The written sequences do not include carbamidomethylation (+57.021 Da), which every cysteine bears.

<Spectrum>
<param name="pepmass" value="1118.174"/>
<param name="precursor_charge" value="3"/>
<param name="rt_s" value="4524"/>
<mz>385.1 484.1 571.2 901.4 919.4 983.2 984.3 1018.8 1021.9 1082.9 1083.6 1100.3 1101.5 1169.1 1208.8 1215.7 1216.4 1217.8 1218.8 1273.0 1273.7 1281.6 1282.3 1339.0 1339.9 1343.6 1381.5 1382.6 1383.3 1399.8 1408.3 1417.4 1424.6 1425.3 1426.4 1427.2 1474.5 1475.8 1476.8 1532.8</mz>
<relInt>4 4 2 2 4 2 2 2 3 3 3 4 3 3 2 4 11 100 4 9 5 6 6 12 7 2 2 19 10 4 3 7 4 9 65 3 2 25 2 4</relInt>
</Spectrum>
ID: ECIVSSDQPGDEATAETIETANAEEHSNTLK[+6.0201]
Conf.: strong, 90%
Runners-up: none found
Modified residues: a heavy SILAC label on K31; Molecular formula: C129[13C]6H216N38O59S; Intensity explained: 71%; Taxon: Saccharomyces cerevisiae; Neutral mass: 3351.500 Da
Annotation: y23^2 at 1217.8, y27^2 at 1426.4, y28^2 at 1475.8, y26^2 at 1382.6, y25^2 at 1339.0, y24-18^2 or y24-17^2 at 1273.0, y24^2 at 1281.6, b8 at 919.4, b3-18 at 385.1, b4-18 at 484.1, y29^3 at 1021.9, y22^2 at 1169.1, y20^2 at 1082.9, y28^3 at 984.3, b8-18 at 901.4

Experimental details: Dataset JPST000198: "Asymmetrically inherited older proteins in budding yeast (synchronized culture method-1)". Species sampled: Saccharomyces cerevisiae. The sample: material: mother cells; treatment: alpha-factor synchronization; time: one cell cycle after G1 release; fraction: fraction 1. Protease for the digest: trypsin. The spectra were recorded on LTQ Orbitrap. Fragment tolerance: 0.5 m/z.